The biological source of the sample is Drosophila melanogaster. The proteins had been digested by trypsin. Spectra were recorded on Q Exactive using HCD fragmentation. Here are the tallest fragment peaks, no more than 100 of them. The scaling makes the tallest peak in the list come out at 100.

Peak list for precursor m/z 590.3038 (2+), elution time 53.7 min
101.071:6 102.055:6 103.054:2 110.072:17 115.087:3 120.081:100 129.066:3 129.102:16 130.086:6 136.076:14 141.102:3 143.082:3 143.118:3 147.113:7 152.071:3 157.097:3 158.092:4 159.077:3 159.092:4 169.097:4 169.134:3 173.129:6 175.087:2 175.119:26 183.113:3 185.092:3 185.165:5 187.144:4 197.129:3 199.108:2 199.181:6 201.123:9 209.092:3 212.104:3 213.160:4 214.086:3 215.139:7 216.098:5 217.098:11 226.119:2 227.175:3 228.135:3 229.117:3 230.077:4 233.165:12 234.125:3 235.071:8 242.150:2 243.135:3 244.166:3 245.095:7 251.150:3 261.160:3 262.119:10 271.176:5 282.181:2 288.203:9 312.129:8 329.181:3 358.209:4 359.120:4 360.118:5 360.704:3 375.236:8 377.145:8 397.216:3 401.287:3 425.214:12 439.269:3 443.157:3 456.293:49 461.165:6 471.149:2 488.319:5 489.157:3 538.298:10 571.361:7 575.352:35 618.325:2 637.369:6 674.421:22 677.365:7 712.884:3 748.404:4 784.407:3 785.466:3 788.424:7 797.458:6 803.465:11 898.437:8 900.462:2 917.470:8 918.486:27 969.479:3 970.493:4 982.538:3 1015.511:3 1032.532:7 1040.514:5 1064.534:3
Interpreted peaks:
* 175.119 = y1
* 288.203 = y2
* 375.236 = y3
* 488.319 = y4
* 575.352 = y5
* 674.421 = y6
* 803.465 = y7
* 918.486 = y8
* 1032.532 = y9
* 262.119 = b2
* 377.145 = b3
* 158.092 = y1-NH3
* 271.176 = y2-NH3
* 358.209 = y3-NH3
* 1015.511 = y9-NH3
* 245.095 = b2-NH3
* 360.118 = b3-NH3
* 489.157 = b4-NH3
* 234.125 = a2
* 173.129 = internal SL-CO
* 183.113 = internal SL-H2O
* 201.123 = internal SL
* 229.117 = internal EV
* 230.077 = internal ND
* 359.120 = internal NDE
* 102.055 = Imm-E
* 120.081 = Imm-F
Candidate: FNDEVSLSLR, high, 99%
Modified residues: none | Formula: C51H82N14O18 | Monoisotopic mass: 1178.5932 Da | Intensity explained: 46% | Backbone bonds with an ion: 9 of 9 | Protein: AT22034p (La, Q8T8V5) | Protein's organism: Drosophila melanogaster | Observed mass: 1178.593 Da | Order not fixed by the main ion series: none